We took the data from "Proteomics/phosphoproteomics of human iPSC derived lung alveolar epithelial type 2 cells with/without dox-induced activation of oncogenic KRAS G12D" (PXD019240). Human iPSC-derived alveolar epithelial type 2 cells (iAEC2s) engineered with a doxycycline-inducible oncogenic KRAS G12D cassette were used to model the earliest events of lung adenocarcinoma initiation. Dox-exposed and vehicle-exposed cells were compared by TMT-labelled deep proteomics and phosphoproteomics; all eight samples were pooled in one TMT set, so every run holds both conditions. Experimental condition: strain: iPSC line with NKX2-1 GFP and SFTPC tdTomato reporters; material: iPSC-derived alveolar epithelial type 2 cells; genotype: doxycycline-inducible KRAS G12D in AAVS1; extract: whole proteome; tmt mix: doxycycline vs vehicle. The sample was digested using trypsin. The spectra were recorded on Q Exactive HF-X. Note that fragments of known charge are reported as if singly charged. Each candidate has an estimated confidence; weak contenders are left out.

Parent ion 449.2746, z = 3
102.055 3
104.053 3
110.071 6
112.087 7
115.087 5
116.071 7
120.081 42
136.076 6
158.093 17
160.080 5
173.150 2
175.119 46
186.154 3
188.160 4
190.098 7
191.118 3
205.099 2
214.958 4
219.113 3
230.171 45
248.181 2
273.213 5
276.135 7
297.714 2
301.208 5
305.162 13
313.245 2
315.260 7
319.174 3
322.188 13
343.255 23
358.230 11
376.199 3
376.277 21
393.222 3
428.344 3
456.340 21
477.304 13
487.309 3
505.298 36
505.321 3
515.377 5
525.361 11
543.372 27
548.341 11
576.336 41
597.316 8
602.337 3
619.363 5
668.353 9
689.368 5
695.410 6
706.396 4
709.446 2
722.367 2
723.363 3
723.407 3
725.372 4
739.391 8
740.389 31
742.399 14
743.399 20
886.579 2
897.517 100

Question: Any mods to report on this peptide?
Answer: Yes, it bears a TMT 6/10/11-plex tag on the N-terminus and a TMT 6/10/11-plex tag on K8.

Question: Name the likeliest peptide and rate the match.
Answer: [TMT6plex]-LLSPSNEK[TMT6plex] - near certain, 99%

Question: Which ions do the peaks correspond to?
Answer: 376.28 [y1+]; 505.32 [y2+]; 619.36 [y3+]; 706.40 [y4+]; 343.26 [b1+]; 456.34 [b2+]; 543.37 [b3+]; 487.31 [y2-H2O+]; 602.34 [y3-NH3+]; 689.37 [y4-NH3+]; 393.22 [y5-H2O++]; 525.36 [b3-H2O+]; 709.45 [b5-H2O+]; 315.26 [a1+]; 428.34 [a2+]; 515.38 [a3+]; 102.06 [imm E]; 230.17 [cleaved tag]

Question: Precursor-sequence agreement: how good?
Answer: Computed m/z 449.2746, giving +0.1 ppm error.

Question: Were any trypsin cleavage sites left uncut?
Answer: Missed sites: 0.